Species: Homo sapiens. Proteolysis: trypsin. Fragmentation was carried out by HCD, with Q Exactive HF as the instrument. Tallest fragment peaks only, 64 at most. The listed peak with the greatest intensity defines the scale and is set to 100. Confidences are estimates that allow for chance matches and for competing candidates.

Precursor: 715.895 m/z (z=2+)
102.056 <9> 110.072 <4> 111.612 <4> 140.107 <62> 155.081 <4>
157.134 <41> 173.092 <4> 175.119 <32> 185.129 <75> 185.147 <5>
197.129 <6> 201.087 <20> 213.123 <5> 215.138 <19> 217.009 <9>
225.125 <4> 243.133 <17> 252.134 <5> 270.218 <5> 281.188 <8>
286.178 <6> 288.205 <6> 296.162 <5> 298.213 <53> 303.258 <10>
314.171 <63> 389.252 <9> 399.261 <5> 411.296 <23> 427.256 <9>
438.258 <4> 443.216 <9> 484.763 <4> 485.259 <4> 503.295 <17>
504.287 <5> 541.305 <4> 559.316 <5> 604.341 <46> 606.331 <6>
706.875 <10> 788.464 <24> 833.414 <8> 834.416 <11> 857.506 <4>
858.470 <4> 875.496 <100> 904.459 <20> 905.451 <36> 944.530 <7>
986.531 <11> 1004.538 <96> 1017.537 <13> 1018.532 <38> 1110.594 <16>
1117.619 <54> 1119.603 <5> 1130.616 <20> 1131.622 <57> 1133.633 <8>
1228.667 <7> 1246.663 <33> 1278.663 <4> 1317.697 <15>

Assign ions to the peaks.
875.496	y(7)
1004.538	y(8)
185.129	b(2)
314.171	b(3)
1117.619	y(9)
604.341	y(5)
157.134	a(2)
1246.663	y(10)
175.119	y(1)
788.464	y(6)
201.087	internal-AE
215.138	internal-TL
243.133	internal-EL
503.295	y(4)
1317.697	y(11)
986.531	y(8)-18
427.256	b(4)
443.216	internal-AELE
389.252	y(3)
102.056	imm E
288.205	y(2)
286.178	a(3)
197.129	internal-TL-18
399.261	a(4)
296.162	b(3)-18
559.316	y(9)^2+
225.125	internal-EL-18
858.470	y(7)-17
173.092	internal-AE-28

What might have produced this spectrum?
IAELESK[+56.0262]TNTLR
How sure: 0.90

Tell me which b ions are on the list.
b2, b3 and b4.